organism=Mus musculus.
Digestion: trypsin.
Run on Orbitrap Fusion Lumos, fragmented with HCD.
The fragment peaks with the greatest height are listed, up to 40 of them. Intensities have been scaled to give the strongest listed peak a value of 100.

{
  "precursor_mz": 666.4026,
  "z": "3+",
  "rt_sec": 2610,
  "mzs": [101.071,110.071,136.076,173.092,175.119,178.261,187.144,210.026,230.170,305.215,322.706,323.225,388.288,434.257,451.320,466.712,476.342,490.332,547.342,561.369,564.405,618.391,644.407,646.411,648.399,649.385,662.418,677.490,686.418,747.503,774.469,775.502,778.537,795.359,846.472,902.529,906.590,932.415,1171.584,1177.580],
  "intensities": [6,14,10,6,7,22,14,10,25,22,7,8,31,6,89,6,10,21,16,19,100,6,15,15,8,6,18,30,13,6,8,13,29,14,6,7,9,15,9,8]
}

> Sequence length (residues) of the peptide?
14 residues in total.

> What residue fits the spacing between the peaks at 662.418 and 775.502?
The match is leucine or isoleucine (L/I): gap 113.084, residue mass 113.084.

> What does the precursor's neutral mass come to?
Computed: 1996.186 Da. Method: (m/z − 1.00728) × 3.

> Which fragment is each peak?
564.405: y(2) | 451.320: y(1) | 677.490: y(3) | 778.537: y(4) | 305.215: whole tag | 490.332: b(2) | 561.369: b(3) | 662.418: b(4) | 644.407: b(4)-H2O | 775.502: b(5) | 906.590: y(6) | 322.706: b(4)-H2O++ | 173.092: int. AT | 747.503: a(5)

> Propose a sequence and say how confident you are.
GK[TMTpro]ATISNDGATILK[TMTpro] [confident]

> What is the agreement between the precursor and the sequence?
Referenced to the computed m/z of 666.4011, the error is +2.3 ppm.